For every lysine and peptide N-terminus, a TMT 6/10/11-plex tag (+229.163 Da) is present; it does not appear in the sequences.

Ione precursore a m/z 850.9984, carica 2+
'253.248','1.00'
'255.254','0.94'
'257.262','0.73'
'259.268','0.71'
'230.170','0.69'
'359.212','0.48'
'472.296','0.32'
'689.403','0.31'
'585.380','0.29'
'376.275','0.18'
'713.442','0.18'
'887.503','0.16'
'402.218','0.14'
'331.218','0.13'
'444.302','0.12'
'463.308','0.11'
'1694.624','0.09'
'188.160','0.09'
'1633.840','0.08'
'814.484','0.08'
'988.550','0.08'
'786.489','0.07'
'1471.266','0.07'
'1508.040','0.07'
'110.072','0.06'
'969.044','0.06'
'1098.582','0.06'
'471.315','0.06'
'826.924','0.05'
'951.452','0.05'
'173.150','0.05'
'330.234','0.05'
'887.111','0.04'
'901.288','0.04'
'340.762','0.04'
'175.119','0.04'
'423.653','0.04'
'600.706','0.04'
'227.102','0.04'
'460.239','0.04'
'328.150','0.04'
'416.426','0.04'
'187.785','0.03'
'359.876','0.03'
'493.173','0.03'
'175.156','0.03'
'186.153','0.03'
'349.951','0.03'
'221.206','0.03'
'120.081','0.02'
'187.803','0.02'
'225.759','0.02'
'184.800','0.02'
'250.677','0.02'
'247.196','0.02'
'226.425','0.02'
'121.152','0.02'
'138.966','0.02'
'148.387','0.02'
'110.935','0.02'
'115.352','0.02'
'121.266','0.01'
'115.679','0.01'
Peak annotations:
m/z 376.275: y(1) +K
m/z 463.308: y(2) +S
m/z 689.403: y(4) +PE
m/z 887.503: y(6) +PT
m/z 988.550: y(7) +T
m/z 359.212: b(1) +E
m/z 472.296: b(2) +I
m/z 585.380: b(3) +L
m/z 713.442: b(4) +Q
m/z 814.484: b(5) +T
m/z 331.218: a(1)
m/z 444.302: a(2)
m/z 786.489: a(5)
m/z 328.150: TPE internal
m/z 230.170: whole tag
Candidate: EILQTPTPESK, firm
Chemical formula: C70[13C]8H131N15[15N]2O24
Mass error: +3.6 ppm
Protein match: TOM1-like protein 2 (KIW84_032041, A0A9D5B1P8)
Location: 30-40
Taxon: Pisum sativum
Stretches of unproven order: P6-T7, P8-E9

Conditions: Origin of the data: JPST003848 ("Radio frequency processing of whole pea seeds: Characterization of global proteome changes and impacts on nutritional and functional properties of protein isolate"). The sample analysed here came from Lathyrus oleraceus subsp. oleraceus. Sample conditions: material: seed protein isolate. Cleaved with trypsin. Tandem mass spectra were obtained on Q Exactive.